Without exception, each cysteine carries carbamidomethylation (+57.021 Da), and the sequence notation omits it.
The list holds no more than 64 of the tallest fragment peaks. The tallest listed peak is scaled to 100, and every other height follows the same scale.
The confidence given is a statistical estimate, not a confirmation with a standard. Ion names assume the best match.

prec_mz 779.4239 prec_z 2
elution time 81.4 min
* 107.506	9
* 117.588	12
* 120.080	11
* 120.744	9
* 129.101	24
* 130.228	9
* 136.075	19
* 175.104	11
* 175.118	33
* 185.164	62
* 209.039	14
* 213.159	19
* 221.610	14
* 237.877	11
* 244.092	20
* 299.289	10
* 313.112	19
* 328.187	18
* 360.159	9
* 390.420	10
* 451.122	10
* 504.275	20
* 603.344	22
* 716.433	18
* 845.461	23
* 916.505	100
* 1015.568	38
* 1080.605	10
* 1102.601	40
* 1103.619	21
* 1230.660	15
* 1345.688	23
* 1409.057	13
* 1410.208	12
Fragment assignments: 175.118 [y1] | 185.164 [a2] | 213.159 [b2] | 244.092 [internal DQ] | 328.187 [b3] | 504.275 [y4] | 603.344 [y5] | 716.433 [y6] | 845.461 [y7] | 916.505 [y8] | 1015.568 [y9] | 1102.601 [y10] | 1230.660 [y11] | 1345.688 [y12]
Top hit: VLDQSVAEIVETVR - almost certain, 99%
Chemical formula: C67H116N18O24
Monoisotopic mass: 1556.8410 Da
Mass error: -5.0 ppm
Backbone bonds with an ion: 10 of 13
Source protein: Small ribosomal subunit protein uS10 (rpsJ, A0A0K2G9K4)
Residues: 18-31
Observed mass: 1556.833 Da

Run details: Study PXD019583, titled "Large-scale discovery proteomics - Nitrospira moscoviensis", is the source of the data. The sample was sourced from Nitrospira moscoviensis. The sample: run type: fraction series; strain: M-1; genome: NZ_CP011801.1; material: cells; medium: NOB mineral salts medium with nitrite; setting: membrane bioreactor, steady state; extract: soluble protein fraction, high pH reversed-phase fractionated; fraction: high pH fraction 4. Peptides were produced with trypsin as the protease. Recorded on Q Exactive.